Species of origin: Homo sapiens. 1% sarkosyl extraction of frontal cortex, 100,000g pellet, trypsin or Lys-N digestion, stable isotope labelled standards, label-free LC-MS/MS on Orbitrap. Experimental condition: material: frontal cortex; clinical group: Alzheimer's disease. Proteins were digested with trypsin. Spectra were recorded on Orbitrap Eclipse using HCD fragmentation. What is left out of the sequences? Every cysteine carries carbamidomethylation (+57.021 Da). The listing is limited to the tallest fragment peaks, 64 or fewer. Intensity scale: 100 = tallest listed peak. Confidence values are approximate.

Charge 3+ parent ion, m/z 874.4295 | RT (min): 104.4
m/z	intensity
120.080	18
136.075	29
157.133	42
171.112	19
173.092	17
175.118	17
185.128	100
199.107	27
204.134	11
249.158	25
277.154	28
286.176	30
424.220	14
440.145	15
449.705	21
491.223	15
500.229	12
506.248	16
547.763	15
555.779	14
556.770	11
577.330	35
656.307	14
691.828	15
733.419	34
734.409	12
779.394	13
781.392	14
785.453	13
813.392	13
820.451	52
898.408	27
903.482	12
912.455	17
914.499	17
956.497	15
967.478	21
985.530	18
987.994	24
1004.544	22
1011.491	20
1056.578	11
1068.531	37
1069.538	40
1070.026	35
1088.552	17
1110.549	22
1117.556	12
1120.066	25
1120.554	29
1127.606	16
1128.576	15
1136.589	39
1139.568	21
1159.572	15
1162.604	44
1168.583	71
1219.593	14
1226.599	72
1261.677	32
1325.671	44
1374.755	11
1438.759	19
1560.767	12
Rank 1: LYFVM[Oxidation]EYVTGGDLMYHIQQLGK
Probability correct: 50%
Lower-ranked matches: LYFVMEYVTGGDLM[Oxidation]YHIQQLGK (prob. 10%); something else (prob. 40%)
Measured neutral mass: 2620.267 Da
Fragment assignments, taking the likeliest candidate:
120.080	18	F immonium
136.075	29	Y immonium
157.133	42	unassigned
171.112	19	unassigned
173.092	17	unassigned
175.118	17	unassigned
185.128	100	unassigned
199.107	27	unassigned
204.134	11	y2
249.158	25	a2
277.154	28	b2
286.176	30	unassigned
424.220	14	b3
440.145	15	unassigned
449.705	21	unassigned
491.223	15	unassigned
500.229	12	unassigned
506.248	16	unassigned
547.763	15	unassigned
555.779	14	unassigned
556.770	11	unassigned
577.330	35	unassigned
656.307	14	unassigned
691.828	15	unassigned
733.419	34	unassigned
734.409	12	unassigned
779.394	13	unassigned
781.392	14	unassigned
785.453	13	unassigned
813.392	13	unassigned
820.451	52	unassigned
898.408	27	unassigned
903.482	12	unassigned
912.455	17	unassigned
914.499	17	unassigned
956.497	15	unassigned
967.478	21	y17-H2O^2+
985.530	18	unassigned
987.994	24	unassigned
1004.544	22	unassigned
1011.491	20	unassigned
1056.578	11	unassigned
1068.531	37	unassigned
1069.538	40	unassigned
1070.026	35	unassigned
1088.552	17	unassigned
1110.549	22	unassigned
1117.556	12	unassigned
1120.066	25	unassigned
1120.554	29	unassigned
1127.606	16	unassigned
1128.576	15	unassigned
1136.589	39	unassigned
1139.568	21	unassigned
1159.572	15	unassigned
1162.604	44	unassigned
1168.583	71	unassigned
1219.593	14	unassigned
1226.599	72	unassigned
1261.677	32	unassigned
1325.671	44	unassigned
1374.755	11	unassigned
1438.759	19	unassigned
1560.767	12	y14